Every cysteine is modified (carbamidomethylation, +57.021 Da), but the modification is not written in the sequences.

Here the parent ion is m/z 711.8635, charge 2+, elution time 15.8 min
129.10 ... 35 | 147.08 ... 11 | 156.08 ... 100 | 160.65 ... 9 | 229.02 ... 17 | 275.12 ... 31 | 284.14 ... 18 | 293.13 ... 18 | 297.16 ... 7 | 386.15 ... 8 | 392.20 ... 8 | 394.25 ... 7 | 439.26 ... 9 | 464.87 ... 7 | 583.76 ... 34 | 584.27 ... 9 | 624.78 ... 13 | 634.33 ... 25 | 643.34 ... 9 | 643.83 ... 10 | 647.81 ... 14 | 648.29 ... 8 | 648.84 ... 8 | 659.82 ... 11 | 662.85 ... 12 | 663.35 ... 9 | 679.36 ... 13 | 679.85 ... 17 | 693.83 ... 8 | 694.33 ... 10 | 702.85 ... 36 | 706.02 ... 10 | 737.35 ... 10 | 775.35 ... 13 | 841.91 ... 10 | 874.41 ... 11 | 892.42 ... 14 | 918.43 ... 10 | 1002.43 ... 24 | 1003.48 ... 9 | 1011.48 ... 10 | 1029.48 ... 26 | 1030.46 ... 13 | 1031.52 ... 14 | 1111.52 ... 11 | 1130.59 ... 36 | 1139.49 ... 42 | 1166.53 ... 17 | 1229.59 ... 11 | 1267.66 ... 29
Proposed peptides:
1) KKHHEEEIVHH | 99%
Intensity explained: 53% | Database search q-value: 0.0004 | From protein: ATPase inhibitor, mitochondrial (ATP5IF1, Q9UII2) | Organism: Homo sapiens | Observed mass: 1421.712 Da | Stretches of unproven order: none
Matched peaks: [(156.08, "y1"), (293.13, "y2"), (392.20, "y3"), (634.33, "y5"), (892.42, "y7"), (1029.48, "y8"), (1166.53, "y9"), (583.76, "y9++"), (647.81, "y10++"), (394.25, "b3"), (918.43, "b7"), (1031.52, "b8"), (1130.59, "b9"), (1267.66, "b10"), (275.12, "y2-H2O"), (874.41, "y7-H2O"), (1011.48, "y8-H2O"), (643.34, "b5-NH3"), (702.85, "p-H2O++")]

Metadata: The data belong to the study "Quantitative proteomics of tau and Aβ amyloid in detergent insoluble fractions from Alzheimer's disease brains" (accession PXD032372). Species sampled: Homo sapiens. Recorded for this sample: material: frontal cortex; clinical group: Alzheimer's disease. Enzyme: Lys-N. MS/MS on Orbitrap Eclipse, fragmentation by HCD.